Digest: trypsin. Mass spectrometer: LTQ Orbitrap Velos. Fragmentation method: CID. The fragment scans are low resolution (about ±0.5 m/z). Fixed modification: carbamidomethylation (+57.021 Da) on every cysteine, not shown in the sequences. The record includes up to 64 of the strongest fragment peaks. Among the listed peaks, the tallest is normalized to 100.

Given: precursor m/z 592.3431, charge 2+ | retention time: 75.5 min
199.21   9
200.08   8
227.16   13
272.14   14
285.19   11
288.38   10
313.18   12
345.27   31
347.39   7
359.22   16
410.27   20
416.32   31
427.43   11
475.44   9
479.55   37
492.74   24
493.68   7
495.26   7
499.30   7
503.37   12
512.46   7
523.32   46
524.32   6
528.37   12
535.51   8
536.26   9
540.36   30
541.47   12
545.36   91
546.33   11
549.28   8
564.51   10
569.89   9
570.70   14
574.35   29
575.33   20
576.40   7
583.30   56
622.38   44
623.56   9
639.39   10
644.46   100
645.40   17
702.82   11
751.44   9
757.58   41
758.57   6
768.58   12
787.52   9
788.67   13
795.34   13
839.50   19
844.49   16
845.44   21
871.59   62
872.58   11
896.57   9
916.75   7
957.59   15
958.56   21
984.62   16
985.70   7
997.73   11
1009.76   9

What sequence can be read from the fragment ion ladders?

The neutral mass of the precursor (m/z 592.3431, 2+) is 1182.672 Da.

y ions read from the C-terminal end; the starting point is water plus a proton (19.018):
y2 288.38: +269.36 = a gap consistent with L/I + R
y3 345.27: +56.89 = G
y4 416.32: +71.05 = A
y5 545.36: +129.04 = E
y6 644.46: +99.10 = V
y7 757.58: +113.12 = L/I
y8 871.59: +114.01 = N
y9 984.62: +113.03 = L/I
From: last y ion; to: whole peptide (MH+); difference: 199.06 = a gap consistent with A + K/Q

b ladder (N-terminus first), start = proton (1.007):
b ion 313.18: +312.17 = possibly R + R
b ion 540.36: +227.18 = a gap consistent with A + R, or K/Q + V, or L/I + N
b ion 639.39: +99.03 = V
b ion 768.58: +129.19 = E
b ion 839.50: +70.92 = A
b ion 896.57: +57.07 = G
b ion 1009.76: +113.19 = L/I
(MH+ - H2O) less the final b ion: 155.91 = R

These steps get as far as [199.06 Da]LNLVEAGLR, leaving the gaps open. L stands for leucine or isoleucine, which have the same mass.

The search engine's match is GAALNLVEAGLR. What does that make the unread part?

199.06 = GAA (calculated 199.096)
Whole peptide: calculated 1182.672 Da, measured 1182.672.

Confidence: confident
Ion assignments: 285.19 a4, 288.38 y2, 313.18 b4, 345.27 y3, 410.27 b5-NH3, 416.32 y4, 427.43 b5 or y8-H2O^2, 512.46 a6, 523.32 b6-NH3, 524.32 b6-NH3 isotope, 528.37 y5-NH3 or y10^2, 540.36 b6, 541.47 b6 isotope, 545.36 y5, 546.33 y5 isotope, 583.30 parent-H2O^2, 622.38 b7-NH3, 623.56 b7-NH3 isotope, 639.39 b7, 644.46 y6, 645.40 y6 isotope, 751.44 b8-NH3, 757.58 y7, 758.57 y7 isotope, 768.58 b8, 839.50 b9, 871.59 y8, 872.58 y8 isotope, 896.57 b10, 984.62 y9, 985.70 y9 isotope, 1009.76 b11